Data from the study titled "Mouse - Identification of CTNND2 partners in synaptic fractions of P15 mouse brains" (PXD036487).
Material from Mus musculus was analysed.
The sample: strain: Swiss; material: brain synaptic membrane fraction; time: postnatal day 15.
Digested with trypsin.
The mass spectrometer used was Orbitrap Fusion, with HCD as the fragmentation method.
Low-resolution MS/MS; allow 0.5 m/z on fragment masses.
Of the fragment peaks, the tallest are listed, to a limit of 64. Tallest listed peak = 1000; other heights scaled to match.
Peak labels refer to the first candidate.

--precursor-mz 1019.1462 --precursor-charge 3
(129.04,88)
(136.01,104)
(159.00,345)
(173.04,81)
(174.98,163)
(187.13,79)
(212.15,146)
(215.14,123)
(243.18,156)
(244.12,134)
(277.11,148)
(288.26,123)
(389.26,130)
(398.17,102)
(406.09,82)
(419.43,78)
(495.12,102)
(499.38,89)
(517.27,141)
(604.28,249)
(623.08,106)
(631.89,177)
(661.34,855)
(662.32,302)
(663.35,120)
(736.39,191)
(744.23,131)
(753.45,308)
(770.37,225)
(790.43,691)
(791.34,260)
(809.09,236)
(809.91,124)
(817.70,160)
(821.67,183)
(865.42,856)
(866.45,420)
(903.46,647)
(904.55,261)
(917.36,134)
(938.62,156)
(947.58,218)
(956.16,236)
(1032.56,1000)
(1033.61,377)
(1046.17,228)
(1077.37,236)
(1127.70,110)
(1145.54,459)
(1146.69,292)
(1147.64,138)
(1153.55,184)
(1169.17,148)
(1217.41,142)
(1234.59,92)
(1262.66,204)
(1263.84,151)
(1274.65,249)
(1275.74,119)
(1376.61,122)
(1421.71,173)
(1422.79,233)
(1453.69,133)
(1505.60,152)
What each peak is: y1 +R at 174.98; y2 +L at 288.26; y3 +T at 389.26; y4 +Q at 517.27; y5 +S at 604.28; y6 +G at 661.34; y7 +E at 790.43; y8 +L at 903.46; y9 +E at 1032.56; y10 +I at 1145.54; y11 +E at 1274.65; y12 +F at 1421.71; b3 +VYR at 419.43; b6 +DTT at 736.39; b7 +E at 865.42; b10 +PNW at 1262.66; b10++ at 631.89; b11 +N at 1376.61; b12 +E at 1505.60; b12++ at 753.45; b15++ +EFE at 956.16; b17++ +IE at 1077.37; y4-H2O at 499.38; y10-H2O at 1127.70; b13-H2O++ at 809.09; a10 at 1234.59; imm(Y) at 136.01; imm(W) at 159.00; y6 iso1 at 662.32; y7 iso1 at 791.34; b7 iso1 at 866.45; y8 iso1 at 904.55; y9 iso1 at 1033.61; y10 iso1 at 1146.69; b10 iso1 at 1263.84; y11 iso1 at 1275.74
Plausible peptides:
1. VYRDTTEPNWNEEFEIELEGSQTLR | 0.99
Mods: none
Calculated monoisotopic mass: 3054.4207 Da
Precursor mass error: -1.3 ppm
Backbone bonds with an ion: 18 of 24
Source protein: Breakpoint cluster region protein (Bcr, Q6PAJ1)
Residues: 948-972
Protein's organism: Mus musculus
Neutral mass: 3054.417 Da
Order not fixed by the main ion series: V1-R3, D4-T6, P8-W10